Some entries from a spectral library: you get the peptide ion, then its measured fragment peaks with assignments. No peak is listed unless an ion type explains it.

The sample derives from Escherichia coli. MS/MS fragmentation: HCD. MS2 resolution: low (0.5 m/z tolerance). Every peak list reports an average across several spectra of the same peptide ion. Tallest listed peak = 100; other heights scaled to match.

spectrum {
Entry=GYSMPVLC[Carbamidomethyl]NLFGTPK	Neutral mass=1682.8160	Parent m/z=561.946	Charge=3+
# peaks
221.16, 41 = b2
226.15, 20 = y2-H2O
244.19, 94 = y2
275.15, 29 = y5^2
290.13, 51 = b3-H2O
308.24, 64 = b3
345.19, 29 = y3
402.29, 41 = y4
549.31, 100 = y5
550.36, 28 = y5 iso1
614.49, 29 = y11-H2O^2
623.41, 46 = y11^2
644.40, 15 = y6-H2O
662.40, 28 = y6
670.49, 17 = b12^2
776.45, 44 = y7
777.39, 21 = y7 iso1
919.42, 25 = y8-NH3
936.47, 67 = y8
937.49, 27 = y8 iso1
1032.53, 20 = y9-NH3
1049.59, 82 = y9
1050.57, 36 = y9 iso1
1148.70, 19 = y10
1245.69, 18 = y11
}
Probability correct: 0.99